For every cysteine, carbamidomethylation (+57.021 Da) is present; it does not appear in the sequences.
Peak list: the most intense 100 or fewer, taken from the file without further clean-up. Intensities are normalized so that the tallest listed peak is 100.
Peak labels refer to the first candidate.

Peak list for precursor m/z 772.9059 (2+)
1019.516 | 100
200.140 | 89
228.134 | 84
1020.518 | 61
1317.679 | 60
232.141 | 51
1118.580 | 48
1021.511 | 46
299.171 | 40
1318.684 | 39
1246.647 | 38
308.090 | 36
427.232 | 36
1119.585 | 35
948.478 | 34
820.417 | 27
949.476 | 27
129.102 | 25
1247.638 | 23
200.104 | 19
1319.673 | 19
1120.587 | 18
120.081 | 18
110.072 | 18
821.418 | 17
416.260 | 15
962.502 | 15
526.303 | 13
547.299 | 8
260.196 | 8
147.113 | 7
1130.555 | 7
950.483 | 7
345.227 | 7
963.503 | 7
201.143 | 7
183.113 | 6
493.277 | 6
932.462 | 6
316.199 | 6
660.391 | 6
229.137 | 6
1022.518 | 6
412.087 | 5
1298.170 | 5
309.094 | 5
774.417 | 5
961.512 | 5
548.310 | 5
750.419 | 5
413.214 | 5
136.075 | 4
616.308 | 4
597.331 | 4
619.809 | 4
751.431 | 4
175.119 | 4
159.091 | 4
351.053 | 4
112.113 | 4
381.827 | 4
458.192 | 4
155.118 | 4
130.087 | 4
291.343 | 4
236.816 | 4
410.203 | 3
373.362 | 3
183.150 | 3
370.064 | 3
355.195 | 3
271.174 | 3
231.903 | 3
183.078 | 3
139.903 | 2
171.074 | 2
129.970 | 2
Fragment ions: y9 = 1019.516 | a2 = 200.140 | b2 = 228.134 | y9 isotope = 1020.518 | y12 = 1317.679 | y2 = 232.141 | y10 = 1118.580 | b3 = 299.171 | y12 isotope = 1318.684 | y11 = 1246.647 | b4 = 427.232 | y10 isotope = 1119.585 | y8 = 948.478 | y7 = 820.417 | y8 isotope = 949.476 | int AQ = 200.104 | y10 2nd isotope = 1120.587 | y7 isotope = 821.418 | y4 = 416.260 | b5 = 526.303 | y5 = 547.299 | y8 2nd isotope = 950.483 | y3 = 345.227 | a2 isotope = 201.143 | y6 = 660.391 | b2 isotope = 229.137 | b6 = 597.331 | y1 = 175.119 | b4-NH3 = 410.203 | a3 = 271.174
Best match: NIAQVAQCLMAIGR (confident)
Mods: only the fixed ones | Elemental formula: C64H113N21O19S2 | Theoretical neutral mass: 1543.7963 Da | Error: +0.6 ppm | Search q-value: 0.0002

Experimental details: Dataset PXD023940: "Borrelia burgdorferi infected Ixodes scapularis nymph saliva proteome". The sample: organism: Ixodes scapularis; material: saliva. Peptides were generated by digestion with trypsin. Acquisition was done on Q Exactive.